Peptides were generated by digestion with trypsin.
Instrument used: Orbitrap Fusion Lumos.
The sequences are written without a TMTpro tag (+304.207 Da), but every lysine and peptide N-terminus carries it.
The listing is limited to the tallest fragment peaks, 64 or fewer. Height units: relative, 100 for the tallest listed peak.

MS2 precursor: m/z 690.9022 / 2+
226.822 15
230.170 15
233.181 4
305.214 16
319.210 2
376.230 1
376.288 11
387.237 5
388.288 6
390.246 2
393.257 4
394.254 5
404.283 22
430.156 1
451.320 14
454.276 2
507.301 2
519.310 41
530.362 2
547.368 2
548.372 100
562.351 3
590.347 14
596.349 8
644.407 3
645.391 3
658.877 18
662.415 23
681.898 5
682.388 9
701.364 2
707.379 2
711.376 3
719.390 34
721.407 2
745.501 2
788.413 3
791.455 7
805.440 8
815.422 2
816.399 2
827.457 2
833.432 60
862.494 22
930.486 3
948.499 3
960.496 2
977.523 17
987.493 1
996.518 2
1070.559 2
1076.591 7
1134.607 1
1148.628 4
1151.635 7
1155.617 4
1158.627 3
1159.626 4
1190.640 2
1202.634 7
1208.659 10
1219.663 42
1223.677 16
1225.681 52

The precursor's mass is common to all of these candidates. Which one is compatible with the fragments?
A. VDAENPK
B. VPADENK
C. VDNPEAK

A (VDAENPK). Number of matched b and y ions: 12 for A, 4 for B and 6 for C.

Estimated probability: 99%
Marked peaks: cleaved tag = 305.21, a1 = 376.29, b1 = 404.28, internal-DAEN = 430.16, y1 = 451.32, b2 = 519.31, y2-H2O = 530.36, y2 = 548.37, a3 = 562.35, b3 = 590.35, y3-H2O = 644.41, y3-NH3 = 645.39, y3 = 662.42, precursor-H2O^2 = 681.90, precursor-NH3^2 = 682.39, b4 = 719.39, y4 = 791.46, a5 = 805.44, b5-H2O = 815.42, b5-NH3 = 816.40, b5 = 833.43, y5 = 862.49, b6 = 930.49, y6-NH3 = 960.50, y6 = 977.52